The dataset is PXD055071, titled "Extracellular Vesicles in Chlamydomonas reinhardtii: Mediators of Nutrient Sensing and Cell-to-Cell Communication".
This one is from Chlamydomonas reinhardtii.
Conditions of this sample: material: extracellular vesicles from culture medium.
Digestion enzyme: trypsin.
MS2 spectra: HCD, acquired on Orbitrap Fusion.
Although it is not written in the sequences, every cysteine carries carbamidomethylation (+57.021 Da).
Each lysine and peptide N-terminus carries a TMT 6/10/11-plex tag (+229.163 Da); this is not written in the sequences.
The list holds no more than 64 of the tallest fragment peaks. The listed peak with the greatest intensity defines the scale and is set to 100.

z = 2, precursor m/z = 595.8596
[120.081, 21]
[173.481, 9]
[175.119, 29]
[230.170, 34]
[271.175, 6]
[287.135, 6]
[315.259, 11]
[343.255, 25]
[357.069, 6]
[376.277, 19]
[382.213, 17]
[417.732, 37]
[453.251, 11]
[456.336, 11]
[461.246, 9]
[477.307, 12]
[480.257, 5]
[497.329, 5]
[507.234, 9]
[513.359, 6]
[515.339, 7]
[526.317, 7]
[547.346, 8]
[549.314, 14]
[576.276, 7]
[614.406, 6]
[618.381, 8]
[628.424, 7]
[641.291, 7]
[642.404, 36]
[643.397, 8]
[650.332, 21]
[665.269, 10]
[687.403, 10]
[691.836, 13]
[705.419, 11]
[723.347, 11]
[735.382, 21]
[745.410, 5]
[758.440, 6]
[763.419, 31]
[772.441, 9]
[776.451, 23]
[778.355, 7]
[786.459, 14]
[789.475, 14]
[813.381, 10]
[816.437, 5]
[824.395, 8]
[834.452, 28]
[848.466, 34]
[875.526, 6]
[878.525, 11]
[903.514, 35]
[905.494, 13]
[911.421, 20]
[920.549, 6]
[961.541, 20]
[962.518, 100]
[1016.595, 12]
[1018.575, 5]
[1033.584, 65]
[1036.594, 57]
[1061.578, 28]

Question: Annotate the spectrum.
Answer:
mz,ion
175.119,y1 +R
549.314,y4 +FNL
735.382,y6 +GE
848.466,y7 +L
343.255,b1 +L
456.336,b2 +L
513.359,b3 +G
642.404,b4 +E
789.475,b5 +F
903.514,b6 +N
1016.595,b7 +L
271.175,y2-17
315.259,a1
614.406,a4
875.526,a6
120.081,Imm-F
230.170,tag ion

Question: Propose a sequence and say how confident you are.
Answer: LLGEFNLR
Posterior probability: 99%

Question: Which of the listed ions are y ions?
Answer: y1, y4, y6 and y7.

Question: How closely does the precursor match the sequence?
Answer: The m/z calculates to 595.8584, so the error is +2.1 ppm.

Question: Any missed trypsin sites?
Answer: No missed sites.

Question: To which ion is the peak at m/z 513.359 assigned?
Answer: Peak m/z 513.359 -> b3: the first 3 residues (LLG), charge 1+.